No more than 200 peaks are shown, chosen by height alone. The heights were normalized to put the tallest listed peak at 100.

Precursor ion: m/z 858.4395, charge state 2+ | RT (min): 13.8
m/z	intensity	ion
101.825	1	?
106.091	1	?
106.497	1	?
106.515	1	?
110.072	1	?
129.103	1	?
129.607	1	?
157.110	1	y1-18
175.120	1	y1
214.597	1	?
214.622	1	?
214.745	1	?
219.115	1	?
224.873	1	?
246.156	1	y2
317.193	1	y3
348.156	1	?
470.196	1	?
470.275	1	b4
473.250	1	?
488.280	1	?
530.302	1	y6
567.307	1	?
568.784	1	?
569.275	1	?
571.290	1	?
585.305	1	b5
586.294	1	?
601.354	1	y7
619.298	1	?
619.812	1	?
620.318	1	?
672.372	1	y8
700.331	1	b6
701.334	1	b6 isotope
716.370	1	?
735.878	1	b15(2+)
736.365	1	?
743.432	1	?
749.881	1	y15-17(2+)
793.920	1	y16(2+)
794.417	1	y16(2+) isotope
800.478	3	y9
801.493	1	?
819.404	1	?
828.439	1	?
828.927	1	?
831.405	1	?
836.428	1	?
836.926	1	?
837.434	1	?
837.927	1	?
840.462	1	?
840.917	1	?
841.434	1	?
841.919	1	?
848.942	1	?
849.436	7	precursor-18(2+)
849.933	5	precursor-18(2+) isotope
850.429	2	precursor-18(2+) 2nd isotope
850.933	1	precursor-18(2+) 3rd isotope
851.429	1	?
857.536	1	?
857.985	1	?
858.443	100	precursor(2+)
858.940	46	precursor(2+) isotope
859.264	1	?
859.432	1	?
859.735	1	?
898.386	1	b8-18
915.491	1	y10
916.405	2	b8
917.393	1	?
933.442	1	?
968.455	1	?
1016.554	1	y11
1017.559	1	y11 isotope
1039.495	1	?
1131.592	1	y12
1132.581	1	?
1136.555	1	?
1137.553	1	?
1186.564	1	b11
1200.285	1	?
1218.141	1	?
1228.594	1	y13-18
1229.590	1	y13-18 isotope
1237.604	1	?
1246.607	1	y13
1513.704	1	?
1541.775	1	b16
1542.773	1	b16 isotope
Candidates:
1. EALRDDTDKAAAAAAAR | very high, 99%
Chemical formula: C69H118N24O27
Cleavages seen: 12 of 16
Protein's organism: Nitratidesulfovibrio vulgaris

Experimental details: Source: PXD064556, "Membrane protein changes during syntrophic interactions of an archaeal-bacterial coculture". The study's record names Nitratidesulfovibrio vulgaris str. Hildenborough and Methanococcus maripaludis S2. Proteolysis was carried out with trypsin. Fragmentation was carried out by HCD, with Orbitrap Exploris 480 as the instrument.